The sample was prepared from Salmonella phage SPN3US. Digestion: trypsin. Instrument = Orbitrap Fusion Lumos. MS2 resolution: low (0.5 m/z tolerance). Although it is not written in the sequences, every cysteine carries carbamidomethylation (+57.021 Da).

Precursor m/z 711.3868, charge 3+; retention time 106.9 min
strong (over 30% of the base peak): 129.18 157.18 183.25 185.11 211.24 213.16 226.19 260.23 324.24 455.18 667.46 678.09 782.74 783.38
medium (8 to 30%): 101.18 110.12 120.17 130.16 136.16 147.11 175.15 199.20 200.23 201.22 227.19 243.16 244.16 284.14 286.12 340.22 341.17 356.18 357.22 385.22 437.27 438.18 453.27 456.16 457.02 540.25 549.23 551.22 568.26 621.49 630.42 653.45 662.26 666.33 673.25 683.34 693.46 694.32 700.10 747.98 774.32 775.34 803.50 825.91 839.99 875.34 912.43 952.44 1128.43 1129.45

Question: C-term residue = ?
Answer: Residue: lysine (K).

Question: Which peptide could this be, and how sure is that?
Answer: DPQNLPLLLTDHLICELK (very high, 99%)

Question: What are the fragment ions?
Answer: H immonium 110.12; y1-H2O 129.18; y1 147.11; a2 185.11; b2 213.16; y2-NH3 243.16; y2 260.23; b3 341.17; b4-NH3 438.18; b4 455.18; b4 iso1 456.16; a5 540.25; y4 549.23; b5-NH3 551.22; b5 568.26; y10(2+) 621.49; y5 662.26; y11(2+) 678.09; y6 775.34; y13(2+) 782.74; y7 912.43; y9 1128.43

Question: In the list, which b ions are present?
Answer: b2, b3, b4 and b5.